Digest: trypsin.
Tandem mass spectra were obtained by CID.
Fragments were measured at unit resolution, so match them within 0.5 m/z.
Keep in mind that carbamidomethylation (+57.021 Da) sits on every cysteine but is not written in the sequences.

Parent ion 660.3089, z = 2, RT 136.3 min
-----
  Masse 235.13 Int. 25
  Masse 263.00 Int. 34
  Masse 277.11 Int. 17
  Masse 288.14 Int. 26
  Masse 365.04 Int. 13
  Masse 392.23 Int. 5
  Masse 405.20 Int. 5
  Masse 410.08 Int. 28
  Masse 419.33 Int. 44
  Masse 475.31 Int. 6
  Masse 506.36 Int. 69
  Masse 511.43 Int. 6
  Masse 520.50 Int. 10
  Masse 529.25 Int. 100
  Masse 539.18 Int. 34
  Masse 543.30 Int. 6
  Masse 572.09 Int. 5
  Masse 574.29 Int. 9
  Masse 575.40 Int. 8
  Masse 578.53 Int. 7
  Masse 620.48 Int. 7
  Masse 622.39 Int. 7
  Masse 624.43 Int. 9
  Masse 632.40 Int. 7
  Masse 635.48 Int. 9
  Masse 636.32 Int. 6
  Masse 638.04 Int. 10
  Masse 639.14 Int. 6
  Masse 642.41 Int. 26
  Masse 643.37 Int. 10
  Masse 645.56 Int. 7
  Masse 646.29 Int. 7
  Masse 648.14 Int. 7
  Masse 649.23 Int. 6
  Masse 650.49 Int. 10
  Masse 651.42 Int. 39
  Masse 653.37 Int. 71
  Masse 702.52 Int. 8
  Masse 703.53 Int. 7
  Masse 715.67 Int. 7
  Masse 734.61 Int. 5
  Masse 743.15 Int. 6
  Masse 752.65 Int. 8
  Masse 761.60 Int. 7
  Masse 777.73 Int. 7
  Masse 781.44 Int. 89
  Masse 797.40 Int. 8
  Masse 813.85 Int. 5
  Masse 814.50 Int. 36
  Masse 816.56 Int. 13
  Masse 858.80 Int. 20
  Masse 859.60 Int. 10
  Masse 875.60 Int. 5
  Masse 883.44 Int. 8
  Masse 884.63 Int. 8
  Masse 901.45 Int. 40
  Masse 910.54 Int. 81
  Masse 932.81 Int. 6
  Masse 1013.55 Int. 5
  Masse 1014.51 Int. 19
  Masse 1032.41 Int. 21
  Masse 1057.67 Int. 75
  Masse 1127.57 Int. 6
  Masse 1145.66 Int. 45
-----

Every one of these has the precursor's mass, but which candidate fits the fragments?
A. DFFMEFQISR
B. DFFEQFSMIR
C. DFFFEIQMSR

B, peptide DFFEQFSMIR. Totals of matched b and y ions: 7 for A, 15 for B and 6 for C.

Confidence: very strong, 99%
Fragment ions: a2 = 235.13, b2 = 263.00, y2 = 288.14, b3-H2O = 392.23, b3 = 410.08, y3 = 419.33, y4 = 506.36, a4 = 511.43, y8-H2O 2+ = 520.50, y8 2+ = 529.25, b4 = 539.18, y5-H2O = 635.48, precursor-H2O 2+ = 651.42, y5 = 653.37, y6 = 781.44, b6-NH3 = 797.40, b6 = 814.50, b7-H2O = 883.44, b7 = 901.45, y7 = 910.54, b8-H2O = 1014.51, b8 = 1032.41, y8 = 1057.67, b9-H2O = 1127.57, b9 = 1145.66